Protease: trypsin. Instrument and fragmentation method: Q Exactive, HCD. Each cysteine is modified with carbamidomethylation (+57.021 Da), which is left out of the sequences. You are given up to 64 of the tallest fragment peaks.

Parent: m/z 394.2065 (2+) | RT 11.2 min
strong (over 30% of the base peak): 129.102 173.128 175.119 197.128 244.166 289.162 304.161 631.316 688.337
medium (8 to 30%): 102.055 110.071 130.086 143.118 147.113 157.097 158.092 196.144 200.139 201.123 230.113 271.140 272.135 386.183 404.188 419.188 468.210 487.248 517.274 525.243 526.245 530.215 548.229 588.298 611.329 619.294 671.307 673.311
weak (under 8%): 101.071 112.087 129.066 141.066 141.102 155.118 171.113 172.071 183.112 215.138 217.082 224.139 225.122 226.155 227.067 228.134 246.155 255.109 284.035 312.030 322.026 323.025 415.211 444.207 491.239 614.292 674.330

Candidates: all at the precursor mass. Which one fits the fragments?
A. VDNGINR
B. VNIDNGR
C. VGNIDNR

C. Matching b and y ions: 3 for A, 2 for B and 8 for C.

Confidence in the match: high
Fragment assignments: 112.087 immonium R-NH3, 129.102 a2, 157.097 b2, 158.092 y1-NH3, 172.071 GN internal, 175.119 y1, 200.139 NI-CO internal, 228.134 NI internal, 271.140 b3, 272.135 y2-NH3, 289.162 y2, 386.183 y3-H2O, 404.188 y3, 517.274 y4, 614.292 y5-NH3, 631.316 y5, 671.307 y6-NH3, 688.337 y6